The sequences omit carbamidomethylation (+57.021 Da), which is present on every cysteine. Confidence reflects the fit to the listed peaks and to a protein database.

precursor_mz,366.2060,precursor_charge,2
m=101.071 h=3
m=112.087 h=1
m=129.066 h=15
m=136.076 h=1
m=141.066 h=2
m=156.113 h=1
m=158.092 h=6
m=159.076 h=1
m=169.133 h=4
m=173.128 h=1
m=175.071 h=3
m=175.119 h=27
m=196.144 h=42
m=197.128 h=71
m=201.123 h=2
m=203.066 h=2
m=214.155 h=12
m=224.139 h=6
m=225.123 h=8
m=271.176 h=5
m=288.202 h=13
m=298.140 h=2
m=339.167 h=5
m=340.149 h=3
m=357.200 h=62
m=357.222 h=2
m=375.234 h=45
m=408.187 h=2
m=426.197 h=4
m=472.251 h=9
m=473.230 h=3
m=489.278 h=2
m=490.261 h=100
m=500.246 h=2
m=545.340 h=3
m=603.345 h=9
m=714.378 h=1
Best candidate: AGLDSLR (50%); alternatively AGLDSIR (50%)
The sequence fits with Ile and with Leu.
Ions assigned for the first candidate:
m=101.071 h=3 (a2)
m=112.087 h=1 (immonium R-NH3)
m=129.066 h=15 (b2)
m=136.076 h=1 (?)
m=141.066 h=2 (?)
m=156.113 h=1 (?)
m=158.092 h=6 (y1-NH3)
m=159.076 h=1 (?)
m=169.133 h=4 (?)
m=173.128 h=1 (int. SL-CO)
m=175.071 h=3 (int. DS-CO)
m=175.119 h=27 (y1)
m=196.144 h=42 (?)
m=197.128 h=71 (?)
m=201.123 h=2 (int. SL)
m=203.066 h=2 (int. DS)
m=214.155 h=12 (a3)
m=224.139 h=6 (b3-H2O)
m=225.123 h=8 (?)
m=271.176 h=5 (y2-NH3)
m=288.202 h=13 (y2)
m=298.140 h=2 (?)
m=339.167 h=5 (b4-H2O)
m=340.149 h=3 (?)
m=357.200 h=62 (prec-H2O²⁺)
m=357.222 h=2 (y3-H2O)
m=375.234 h=45 (y3)
m=408.187 h=2 (?)
m=426.197 h=4 (b5-H2O)
m=472.251 h=9 (y4-H2O)
m=473.230 h=3 (y4-NH3)
m=489.278 h=2 (?)
m=490.261 h=100 (y4)
m=500.246 h=2 (?)
m=545.340 h=3 (?)
m=603.345 h=9 (y5)
m=714.378 h=1 (?)

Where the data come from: Protease used: trypsin. Acquisition was done on Q Exactive HF.